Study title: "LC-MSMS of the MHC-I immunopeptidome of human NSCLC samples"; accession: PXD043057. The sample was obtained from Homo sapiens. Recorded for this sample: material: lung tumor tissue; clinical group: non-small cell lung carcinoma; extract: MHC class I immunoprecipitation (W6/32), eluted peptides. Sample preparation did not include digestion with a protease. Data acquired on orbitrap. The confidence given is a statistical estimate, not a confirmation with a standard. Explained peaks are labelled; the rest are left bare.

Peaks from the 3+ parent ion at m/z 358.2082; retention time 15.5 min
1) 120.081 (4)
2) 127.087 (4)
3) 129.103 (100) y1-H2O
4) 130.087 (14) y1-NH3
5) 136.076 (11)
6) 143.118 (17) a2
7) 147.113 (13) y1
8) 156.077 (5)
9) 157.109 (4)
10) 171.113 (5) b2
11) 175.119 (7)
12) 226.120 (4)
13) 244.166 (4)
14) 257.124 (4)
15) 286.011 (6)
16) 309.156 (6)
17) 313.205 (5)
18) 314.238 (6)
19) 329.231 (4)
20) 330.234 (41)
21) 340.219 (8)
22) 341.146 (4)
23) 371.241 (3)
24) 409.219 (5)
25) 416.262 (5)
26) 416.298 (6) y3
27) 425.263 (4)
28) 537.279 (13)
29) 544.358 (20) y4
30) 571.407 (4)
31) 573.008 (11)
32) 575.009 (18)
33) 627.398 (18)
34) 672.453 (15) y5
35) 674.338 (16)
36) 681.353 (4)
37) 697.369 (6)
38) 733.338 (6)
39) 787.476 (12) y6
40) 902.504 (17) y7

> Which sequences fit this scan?
AVDDKQLRK
Certainty: almost certain, 99%
Alternative assignments: nothing close

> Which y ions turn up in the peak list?
y1, y3, y4, y5, y6 and y7.

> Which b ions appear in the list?
b2.